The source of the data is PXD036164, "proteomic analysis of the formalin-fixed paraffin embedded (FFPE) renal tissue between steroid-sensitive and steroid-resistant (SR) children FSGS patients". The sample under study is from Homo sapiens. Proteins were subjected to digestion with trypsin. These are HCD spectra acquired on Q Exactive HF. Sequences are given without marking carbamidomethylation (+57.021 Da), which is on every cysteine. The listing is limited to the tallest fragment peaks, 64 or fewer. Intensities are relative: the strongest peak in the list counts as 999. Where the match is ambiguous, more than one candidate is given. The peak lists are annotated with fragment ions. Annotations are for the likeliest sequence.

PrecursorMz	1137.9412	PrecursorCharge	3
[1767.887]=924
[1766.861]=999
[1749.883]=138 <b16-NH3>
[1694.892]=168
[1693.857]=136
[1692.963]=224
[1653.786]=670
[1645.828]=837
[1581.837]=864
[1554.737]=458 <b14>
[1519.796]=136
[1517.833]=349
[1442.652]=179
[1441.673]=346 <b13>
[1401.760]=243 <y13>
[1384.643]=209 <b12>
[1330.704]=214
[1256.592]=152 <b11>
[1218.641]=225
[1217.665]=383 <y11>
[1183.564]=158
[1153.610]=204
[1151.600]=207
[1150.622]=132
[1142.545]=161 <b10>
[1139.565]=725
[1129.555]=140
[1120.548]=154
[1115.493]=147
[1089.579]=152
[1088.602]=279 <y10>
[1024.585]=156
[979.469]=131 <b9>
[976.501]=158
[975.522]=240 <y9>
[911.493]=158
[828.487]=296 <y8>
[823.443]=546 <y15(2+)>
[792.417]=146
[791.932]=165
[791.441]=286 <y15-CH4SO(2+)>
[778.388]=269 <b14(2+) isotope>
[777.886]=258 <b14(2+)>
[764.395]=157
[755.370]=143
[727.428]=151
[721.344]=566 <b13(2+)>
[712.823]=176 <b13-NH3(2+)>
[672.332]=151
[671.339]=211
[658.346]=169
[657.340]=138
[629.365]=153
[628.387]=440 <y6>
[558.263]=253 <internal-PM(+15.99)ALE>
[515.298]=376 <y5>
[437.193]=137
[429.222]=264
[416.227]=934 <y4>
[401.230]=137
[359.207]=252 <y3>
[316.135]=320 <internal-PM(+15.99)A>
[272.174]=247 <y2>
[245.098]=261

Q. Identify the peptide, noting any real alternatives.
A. VNLIGEHTDYNQGLVLPM(+15.99)ALELM(+15.99)TVLVGSPR
Confidence in the match: 99%

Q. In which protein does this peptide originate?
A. Galactokinase (GALK1, P51570), residues 38 to 68.

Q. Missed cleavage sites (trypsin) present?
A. No missed cleavages.